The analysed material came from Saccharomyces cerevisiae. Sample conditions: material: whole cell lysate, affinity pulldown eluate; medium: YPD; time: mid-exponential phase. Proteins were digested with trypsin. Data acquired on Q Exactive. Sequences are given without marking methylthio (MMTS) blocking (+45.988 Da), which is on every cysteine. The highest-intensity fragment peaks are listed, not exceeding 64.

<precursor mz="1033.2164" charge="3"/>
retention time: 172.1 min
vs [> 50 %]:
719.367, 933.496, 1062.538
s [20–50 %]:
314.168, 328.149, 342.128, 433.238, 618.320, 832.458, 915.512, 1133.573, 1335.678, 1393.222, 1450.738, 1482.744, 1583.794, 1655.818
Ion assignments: {"433.238": "y4", "618.320": "y6", "719.367": "y7", "832.458": "y8", "933.496": "y9", "1062.538": "y10", "1133.573": "y11", "1335.678": "y13", "1482.744": "y14", "1583.794": "y15", "314.168": "b3", "328.149": "internal PET", "342.128": "internal DPE"}
Likeliest peptide: VVDPETTLFLIASKTFTTAETITNANTAK, 90%
Modified residues: none | Formula: C138H225N33O47 | Mass error: +1.4 ppm | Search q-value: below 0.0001 | Protein: Glucose-6-phosphate isomerase (PGI1, P12709) | Protein's organism: Saccharomyces cerevisiae | Measured neutral mass: 3096.627 Da | Order taken from the database: V1-D3, P4-K14, N24-A25, N26-K29